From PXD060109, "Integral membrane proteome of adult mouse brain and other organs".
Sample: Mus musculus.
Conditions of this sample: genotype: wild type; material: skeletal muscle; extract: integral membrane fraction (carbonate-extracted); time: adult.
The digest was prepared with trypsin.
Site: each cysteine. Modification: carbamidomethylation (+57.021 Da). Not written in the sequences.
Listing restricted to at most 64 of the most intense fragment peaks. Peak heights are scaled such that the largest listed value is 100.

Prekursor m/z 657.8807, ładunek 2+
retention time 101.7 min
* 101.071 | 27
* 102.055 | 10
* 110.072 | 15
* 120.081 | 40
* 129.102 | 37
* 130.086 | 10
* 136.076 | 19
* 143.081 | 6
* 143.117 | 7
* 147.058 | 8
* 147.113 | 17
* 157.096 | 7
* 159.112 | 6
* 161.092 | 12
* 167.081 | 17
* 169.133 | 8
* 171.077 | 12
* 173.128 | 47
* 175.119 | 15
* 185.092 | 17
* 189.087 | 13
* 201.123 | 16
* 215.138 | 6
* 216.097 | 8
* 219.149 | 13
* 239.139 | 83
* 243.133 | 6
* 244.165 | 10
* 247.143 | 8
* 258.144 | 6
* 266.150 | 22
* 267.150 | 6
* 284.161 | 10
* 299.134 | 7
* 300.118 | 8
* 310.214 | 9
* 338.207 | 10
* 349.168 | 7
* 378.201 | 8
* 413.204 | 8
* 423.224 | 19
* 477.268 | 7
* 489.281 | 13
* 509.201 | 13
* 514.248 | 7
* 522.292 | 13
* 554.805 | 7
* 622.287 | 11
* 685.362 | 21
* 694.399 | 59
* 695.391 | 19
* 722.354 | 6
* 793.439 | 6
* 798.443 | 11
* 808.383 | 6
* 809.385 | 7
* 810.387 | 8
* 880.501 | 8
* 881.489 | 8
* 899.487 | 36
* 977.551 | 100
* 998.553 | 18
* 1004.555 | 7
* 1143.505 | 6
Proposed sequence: [+27.9949]-LPVPSVPATIHR - fair
Neutral mass: 1313.747 Da
Assignments:
175.119,y1 +R
694.399,y6
880.501,y8 +SV
977.551,y9 +P
489.281,y9++
239.139,b2 +[+27.9949]-LP
338.207,b3 +V
522.292,b5 +PS
310.214,a3
266.150,int. VPS-H2O
284.161,int. VPS
110.072,imm. H